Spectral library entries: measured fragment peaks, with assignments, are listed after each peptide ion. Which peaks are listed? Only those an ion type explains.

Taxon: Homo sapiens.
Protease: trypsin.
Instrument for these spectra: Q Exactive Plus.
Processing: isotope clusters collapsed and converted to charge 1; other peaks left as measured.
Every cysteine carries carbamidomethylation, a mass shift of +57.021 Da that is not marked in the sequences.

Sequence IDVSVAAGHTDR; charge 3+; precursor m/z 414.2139
110.071 [13] [imm(H)] / 175.119 [18] [y1] / 201.123 [18] [a2] / 229.118 [18] [b2] / 258.144 [5] [internal-SVA]
284.124 [9] [internal-DVS-H2O] / 293.138 [4] [y5^2+] / 302.134 [4] [internal-DVS] / 405.200 [4] [y8-NH3^2+] / 585.272 [23] [y5]
656.309 [35] [y6] / 727.347 [100] [y7] / 826.409 [4] [y8] / 913.448 [55] [y9] / 1012.517 [14] [y10]
1127.540 [10] [y11]
Confidence: 0.99